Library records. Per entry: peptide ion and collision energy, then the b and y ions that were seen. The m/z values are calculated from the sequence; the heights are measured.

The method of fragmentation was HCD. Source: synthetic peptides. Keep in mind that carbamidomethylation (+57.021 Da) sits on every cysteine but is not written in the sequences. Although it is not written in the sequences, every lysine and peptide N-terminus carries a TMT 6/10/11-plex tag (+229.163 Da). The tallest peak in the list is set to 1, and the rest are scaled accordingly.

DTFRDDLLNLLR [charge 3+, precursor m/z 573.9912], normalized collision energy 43
175.119:0.92 (y1)
288.203:0.11 (y2)
345.197:0.28 (b1)
375.211:0.14 (b4++)
401.287:0.11 (y3)
432.724:0.25 (b5++)
446.245:0.32 (b2)
490.238:1.00 (b6++)
515.330:0.32 (y4)
546.780:0.31 (b7++)
564.330:0.02 (y9++)
593.313:0.19 (b3)
603.322:0.29 (b8++)
628.414:0.30 (y5)
660.343:0.92 (b9++)
688.388:0.29 (y11++)
716.885:0.09 (b10++)
741.498:0.40 (y6)
773.427:0.05 (b11++)
856.525:0.13 (y7)
971.552:0.11 (y8)
979.468:0.02 (b6)
1092.552:0.02 (b7)
1205.636:0.01 (b8)
1319.679:0.03 (b9)

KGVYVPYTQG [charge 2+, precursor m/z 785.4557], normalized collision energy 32
204.098:0.09 (y2)
305.146:0.17 (y3)
468.209:0.02 (y4)
503.328:1.00 (b5++)
551.855:0.10 (b6++)
565.262:0.20 (y5)
587.428:0.07 (b1)
633.387:0.25 (b7++)
644.450:0.05 (b2)
664.330:0.02 (y6)
683.910:0.14 (b8++)
743.518:0.16 (b3)
747.940:0.04 (b9++)
906.581:0.43 (b4)
1005.650:0.48 (b5)
1265.766:0.04 (b7)
1366.813:0.02 (b8)

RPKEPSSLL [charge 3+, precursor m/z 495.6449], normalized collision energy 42
132.102:1.00 (y1)
193.639:0.29 (b1++)
242.166:0.01 (b2++)
245.186:0.35 (y2)
332.218:0.03 (y3)
386.271:0.51 (b1)
420.795:0.15 (b3++)
483.324:0.07 (b2)
485.316:0.73 (b4++)
516.303:0.10 (y5)
533.842:0.14 (b5++)
550.332:0.02 (y8++)
577.358:0.46 (b6++)
620.874:0.50 (b7++)
677.416:0.04 (b8++)
1099.656:0.03 (y8)

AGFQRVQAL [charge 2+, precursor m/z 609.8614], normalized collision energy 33
203.139:0.25 (y2)
301.207:0.25 (b1)
395.232:0.50 (b5++)
505.297:0.50 (b3)
508.796:1.00 (b7++)
544.314:1.00 (b8++)
918.516:0.25 (y8)

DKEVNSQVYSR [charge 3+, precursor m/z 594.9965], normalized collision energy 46
175.119:1.00 (y1)
262.151:0.23 (y2)
345.197:0.63 (b1)
351.731:0.15 (b2++)
416.252:0.86 (b3++)
425.214:0.28 (y3)
427.212:0.02 (y7++)
465.787:0.38 (b4++)
522.808:0.77 (b5++)
524.283:0.22 (y4)
566.324:0.48 (b6++)
630.353:0.37 (b7++)
652.341:0.12 (y5)
679.888:0.03 (b8++)
719.896:0.09 (y10++)
739.373:0.23 (y6)
831.498:0.09 (b3)
853.416:0.25 (y7)
952.485:0.21 (y8)
1044.609:0.06 (b5)
1081.527:0.10 (y9)
1131.641:0.03 (b6)

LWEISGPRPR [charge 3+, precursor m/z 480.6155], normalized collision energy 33
175.119:0.11 (y1)
263.166:0.04 (y4++)
272.172:0.11 (y2)
291.677:0.10 (y5++)
335.193:0.08 (y6++)
343.254:0.14 (b1)
391.735:0.80 (y7++)
456.257:0.04 (y8++)
525.326:0.03 (y4)
529.334:0.28 (b2)
549.296:0.31 (y9++)
582.347:0.06 (y5)
584.837:0.05 (b8++)
633.364:0.13 (b9++)
658.376:1.00 (b3)
669.379:0.11 (y6)
771.460:0.12 (b4)
782.463:0.04 (y7)
858.492:0.04 (b5)
915.514:0.02 (b6)

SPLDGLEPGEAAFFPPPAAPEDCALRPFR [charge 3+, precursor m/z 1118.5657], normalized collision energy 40
175.119:0.10 (y1)
317.202:0.20 (b1)
419.240:0.10 (y3)
460.250:0.13 (y7++)
517.764:0.03 (y8++)
527.339:0.06 (b3)
575.341:0.01 (y4)
630.811:0.05 (y10++)
642.366:0.48 (b4)
666.330:0.02 (y11++)
699.387:0.23 (b5)
701.848:0.01 (y12++)
750.375:0.10 (y13++)
759.462:0.02 (y6)
798.901:0.20 (y14++)
812.472:0.32 (b6)
847.428:0.11 (y15++)
919.493:0.11 (y7)
920.962:0.02 (y16++)
941.514:1.00 (b7)
1034.520:0.03 (y8)
1095.588:0.04 (b9)
1207.092:0.03 (y22++)
1224.631:0.08 (b10)
1260.615:0.04 (y10)
1271.613:0.01 (y23++)
1295.668:0.06 (b11)
1356.666:0.02 (y25++)
1366.705:0.08 (b12)
1402.690:0.01 (y12)
1499.742:0.03 (y13)
1513.774:0.03 (b13)
1596.795:0.02 (y14)
1693.848:0.02 (y15)

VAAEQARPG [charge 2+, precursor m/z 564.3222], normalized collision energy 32
173.092:0.24 (y2)
329.239:0.24 (b1)
400.230:0.03 (y4)
400.276:0.10 (b2)
471.313:0.12 (b3)
478.280:1.00 (b7++)
526.806:0.05 (b8++)
528.289:0.15 (y5)
600.355:0.31 (b4)
657.331:0.04 (y6)
728.414:0.20 (b5)
799.406:0.60 (y8)

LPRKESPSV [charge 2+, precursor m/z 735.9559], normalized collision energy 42
205.118:0.04 (y2)
302.171:0.13 (y3)
343.254:1.00 (b1)
389.203:0.03 (y4)
440.307:0.04 (b2)
477.337:0.09 (b4++)
541.858:0.45 (b5++)
564.832:0.21 (y8++)
585.374:0.24 (b6++)
596.408:0.12 (b3)
633.900:0.06 (b7++)
677.416:0.27 (b8++)
875.504:0.14 (y6)
1128.657:0.32 (y8)

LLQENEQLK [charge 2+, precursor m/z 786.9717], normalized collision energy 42
343.254:1.00 (b1)
376.276:0.58 (y1)
456.338:0.53 (b2)
489.360:0.29 (y2)
584.397:0.32 (b3)
617.418:0.16 (y3)
713.440:0.20 (b4)
746.461:0.07 (y4)
827.482:0.15 (b5)
860.504:0.09 (y5)
956.525:0.14 (b6)
989.547:0.07 (y6)
1084.584:0.10 (b7)
1117.605:0.04 (y7)
1197.668:0.02 (b8)
1230.689:0.04 (y8)